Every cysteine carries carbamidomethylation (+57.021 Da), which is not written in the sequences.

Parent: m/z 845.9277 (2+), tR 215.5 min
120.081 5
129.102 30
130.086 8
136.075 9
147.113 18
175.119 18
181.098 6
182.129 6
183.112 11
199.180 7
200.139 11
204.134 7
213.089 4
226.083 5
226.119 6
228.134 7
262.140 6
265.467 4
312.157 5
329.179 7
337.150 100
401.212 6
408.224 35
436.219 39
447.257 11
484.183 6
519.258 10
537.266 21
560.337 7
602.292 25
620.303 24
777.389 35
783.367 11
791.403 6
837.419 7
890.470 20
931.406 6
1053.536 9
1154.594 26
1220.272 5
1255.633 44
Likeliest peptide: [Gln->pyro-Glu]-QPQVTTYIGCIGKDK
Confidence in the match: 99%
Chemical formula: C74H119N19O24S; Calculated monoisotopic mass: 1689.8396 Da; Precursor mass error: +0.7 ppm; Cleavages seen: 10 of 14; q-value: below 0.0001; Observed mass: 1689.841 Da
Explained peaks: {"y1": 147.113, "y2": 262.140, "y4": 447.257, "y5": 560.337, "y7": 777.389, "y8": 890.470, "y9": 1053.536, "y10": 1154.594, "y11": 1255.633, "b3": 337.150, "b4": 436.219, "b5": 537.266, "y1-H2O": 129.102, "y1-NH3": 130.086, "b5-H2O": 519.258, "b6-H2O": 620.303, "b7-H2O": 783.367, "a2": 181.098, "a4": 408.224, "precursor-NH3²⁺": 837.419, "int. QV-CO": 200.139, "int. PQ": 226.119, "int. QV": 228.134, "int. QVT": 329.179, "imm(Y)": 136.075}

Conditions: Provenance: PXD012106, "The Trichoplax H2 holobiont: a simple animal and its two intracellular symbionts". The sample originates from Trichoplax sp. H2. The peptides result from digestion with trypsin. Instrument: Q Exactive (fragmentation by HCD).